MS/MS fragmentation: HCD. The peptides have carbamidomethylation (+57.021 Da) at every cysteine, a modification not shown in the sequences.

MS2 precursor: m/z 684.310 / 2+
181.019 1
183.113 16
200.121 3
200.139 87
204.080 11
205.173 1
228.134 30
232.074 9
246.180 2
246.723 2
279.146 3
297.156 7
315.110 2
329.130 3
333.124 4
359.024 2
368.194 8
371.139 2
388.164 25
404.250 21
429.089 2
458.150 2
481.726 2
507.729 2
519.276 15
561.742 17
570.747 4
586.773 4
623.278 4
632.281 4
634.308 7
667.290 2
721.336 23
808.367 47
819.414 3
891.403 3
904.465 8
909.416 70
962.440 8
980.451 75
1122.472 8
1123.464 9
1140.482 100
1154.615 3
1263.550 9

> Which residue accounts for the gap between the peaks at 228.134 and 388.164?
Measured gap 160.030 versus residue mass 160.031: a match to cysteine (C) with carbamidomethylation.

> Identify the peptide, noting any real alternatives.
NLCATSSDDGTVK
Confidence in the match: 99%

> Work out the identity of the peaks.
* 200.139 = a(2)
* 204.080 = int CA-CO
* 228.134 = b(2)
* 232.074 = int CA
* 246.180 = y(2)
* 315.110 = int CAT-H2O
* 333.124 = int CAT
* 371.139 = b(3)-NH3
* 388.164 = b(3)
* 404.250 = y(4)
* 481.726 = y(10)-H2O++
* 519.276 = y(5)
* 561.742 = y(11)-H2O++
* 570.747 = y(11)++
* 634.308 = y(6)
* 721.336 = y(7)
* 808.367 = y(8)
* 891.403 = y(9)-H2O
* 909.416 = y(9)
* 962.440 = y(10)-H2O
* 980.451 = y(10)
* 1122.472 = y(11)-H2O
* 1123.464 = y(11)-NH3
* 1140.482 = y(11)

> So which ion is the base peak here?
m/z 1140.482 is due to y(11), that is, the last 11 residues (CATSSDDGTVK), charge 1+.

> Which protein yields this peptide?
Gem-associated protein 5 (GEMIN5, Q8TEQ6), residues 80 to 92.

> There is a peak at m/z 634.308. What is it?
m/z: 634.308 | Ion: y(6) | Description: the last 6 residues (DDGTVK), charge 1+

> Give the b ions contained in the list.
b2 and b3.